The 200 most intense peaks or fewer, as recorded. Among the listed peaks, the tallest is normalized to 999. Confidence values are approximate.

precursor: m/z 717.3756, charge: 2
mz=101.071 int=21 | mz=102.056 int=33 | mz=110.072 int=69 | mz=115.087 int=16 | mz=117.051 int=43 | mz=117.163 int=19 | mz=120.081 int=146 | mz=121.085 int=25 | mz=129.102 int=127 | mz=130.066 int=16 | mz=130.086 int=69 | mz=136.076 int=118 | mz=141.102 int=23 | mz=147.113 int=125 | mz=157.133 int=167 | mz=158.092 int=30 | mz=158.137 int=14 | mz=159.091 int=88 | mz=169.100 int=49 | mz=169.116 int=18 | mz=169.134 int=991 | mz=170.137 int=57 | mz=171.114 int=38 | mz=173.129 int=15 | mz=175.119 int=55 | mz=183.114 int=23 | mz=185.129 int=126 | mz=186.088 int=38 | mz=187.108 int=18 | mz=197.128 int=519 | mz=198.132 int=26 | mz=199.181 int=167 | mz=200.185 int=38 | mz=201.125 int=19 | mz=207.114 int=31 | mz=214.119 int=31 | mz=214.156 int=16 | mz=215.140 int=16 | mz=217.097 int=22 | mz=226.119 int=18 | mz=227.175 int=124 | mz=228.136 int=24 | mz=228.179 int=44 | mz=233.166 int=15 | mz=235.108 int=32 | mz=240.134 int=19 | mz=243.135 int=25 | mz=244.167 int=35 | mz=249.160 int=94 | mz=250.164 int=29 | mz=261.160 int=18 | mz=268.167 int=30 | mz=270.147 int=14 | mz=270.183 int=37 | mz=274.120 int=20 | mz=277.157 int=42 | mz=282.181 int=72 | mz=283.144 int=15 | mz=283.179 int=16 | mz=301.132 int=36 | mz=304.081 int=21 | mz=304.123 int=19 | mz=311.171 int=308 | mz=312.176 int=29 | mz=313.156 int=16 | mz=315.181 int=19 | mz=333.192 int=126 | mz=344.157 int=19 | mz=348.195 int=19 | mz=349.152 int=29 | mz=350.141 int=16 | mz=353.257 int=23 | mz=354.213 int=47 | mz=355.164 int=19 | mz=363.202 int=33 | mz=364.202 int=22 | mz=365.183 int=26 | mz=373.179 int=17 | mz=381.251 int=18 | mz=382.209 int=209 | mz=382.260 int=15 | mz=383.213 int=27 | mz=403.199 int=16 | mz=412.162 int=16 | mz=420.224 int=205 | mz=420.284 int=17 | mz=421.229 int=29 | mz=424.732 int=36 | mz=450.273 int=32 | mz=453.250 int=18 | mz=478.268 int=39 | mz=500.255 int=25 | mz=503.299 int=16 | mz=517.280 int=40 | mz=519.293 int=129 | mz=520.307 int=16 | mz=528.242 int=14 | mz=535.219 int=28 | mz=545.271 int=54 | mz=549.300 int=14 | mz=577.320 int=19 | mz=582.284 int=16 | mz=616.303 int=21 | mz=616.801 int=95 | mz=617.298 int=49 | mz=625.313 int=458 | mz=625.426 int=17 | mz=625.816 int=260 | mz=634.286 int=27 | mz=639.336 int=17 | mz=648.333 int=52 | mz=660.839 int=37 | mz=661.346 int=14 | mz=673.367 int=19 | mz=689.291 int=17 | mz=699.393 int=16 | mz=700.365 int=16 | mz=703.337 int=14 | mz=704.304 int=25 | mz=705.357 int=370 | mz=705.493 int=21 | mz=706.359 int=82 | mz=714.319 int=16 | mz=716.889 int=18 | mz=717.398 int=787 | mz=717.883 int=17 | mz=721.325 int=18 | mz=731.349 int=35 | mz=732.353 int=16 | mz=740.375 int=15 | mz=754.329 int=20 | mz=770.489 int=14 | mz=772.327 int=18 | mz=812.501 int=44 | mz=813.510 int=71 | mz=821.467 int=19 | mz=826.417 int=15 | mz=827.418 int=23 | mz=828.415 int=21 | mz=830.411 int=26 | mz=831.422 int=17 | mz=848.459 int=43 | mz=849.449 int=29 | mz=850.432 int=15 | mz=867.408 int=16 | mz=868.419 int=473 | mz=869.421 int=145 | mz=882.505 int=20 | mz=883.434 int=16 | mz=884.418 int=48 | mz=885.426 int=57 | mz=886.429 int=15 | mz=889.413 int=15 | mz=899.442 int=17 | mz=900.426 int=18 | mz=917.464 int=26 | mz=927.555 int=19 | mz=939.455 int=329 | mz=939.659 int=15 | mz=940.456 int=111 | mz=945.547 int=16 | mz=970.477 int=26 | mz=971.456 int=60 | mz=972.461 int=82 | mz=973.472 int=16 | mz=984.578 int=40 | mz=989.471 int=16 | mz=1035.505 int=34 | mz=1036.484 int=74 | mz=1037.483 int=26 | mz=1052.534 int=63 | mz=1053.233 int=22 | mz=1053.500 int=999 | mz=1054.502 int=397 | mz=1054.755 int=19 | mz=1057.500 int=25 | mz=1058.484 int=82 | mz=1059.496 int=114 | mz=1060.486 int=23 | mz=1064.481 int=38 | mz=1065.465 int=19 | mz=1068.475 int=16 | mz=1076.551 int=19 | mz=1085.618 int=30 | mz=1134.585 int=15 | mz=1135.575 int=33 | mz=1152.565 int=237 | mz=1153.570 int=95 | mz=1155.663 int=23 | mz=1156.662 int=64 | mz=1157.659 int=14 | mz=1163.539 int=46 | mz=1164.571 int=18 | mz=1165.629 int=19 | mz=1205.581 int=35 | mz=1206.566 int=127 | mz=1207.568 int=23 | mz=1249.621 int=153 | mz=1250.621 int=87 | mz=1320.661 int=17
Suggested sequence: LAPVNAYGEVSWK (0.99)
PTMs: none
Error: +1.1 ppm
Cleavages seen: 12 of 12
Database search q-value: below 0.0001
Observed mass: 1432.737 Da
Order taken from the database: none
Annotation:
147.113 y1+
333.192 y2+
420.224 y3+
519.293 y4+
648.333 y5+
705.357 y6+
868.419 y7+
939.455 y8+
1053.500 y9+
1152.565 y10+
1249.621 y11+
625.313 y11++
1320.661 y12+
660.839 y12++
185.129 b2+
282.181 b3+
381.251 b4+
129.102 y1-H2O+
130.086 y1-NH3+
315.181 y2-H2O+
403.199 y3-NH3+
616.303 y11-H2O++
616.801 y11-NH3++
478.268 b5-NH3+
549.300 b6-NH3+
157.133 a2+
353.257 a4+
158.092 internal-NA-CO
169.134 internal-PV-CO
186.088 internal-NA
187.108 internal-VS
197.128 internal-PV
207.114 internal-AY-CO
214.119 internal-VN
235.108 internal-AY
268.167 internal-APV
274.120 internal-SW
311.171 internal-PVN
349.152 internal-NAY
382.209 internal-APVN
545.271 internal-PVNAY
102.056 imm E
136.076 imm Y
159.091 imm W
158.137 a2+ isotope
170.137 internal-PV-CO isotope
198.132 internal-PV isotope
312.176 internal-PVN isotope
383.213 internal-APVN isotope
421.229 y3+ isotope
617.298 y11-NH3++ isotope
625.816 y11++ isotope
661.346 y12++ isotope
706.359 y6+ isotope
869.421 y7+ isotope
940.456 y8+ isotope
1054.502 y9+ isotope
1153.570 y10+ isotope
1250.621 y11+ isotope

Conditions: This sample is of Maribacter sp. MAR_2009_72 origin. Experimental condition: strain: MAR_2009_72 (DSM 29384); material: cells; medium: HaHa_100V with 0.3 g/L casamino acids; treatment: galactose; dose: 2 g/L; time: harvest at OD600 0.25. Digestion enzyme: trypsin. Spectra were recorded on Q Exactive HF using HCD fragmentation.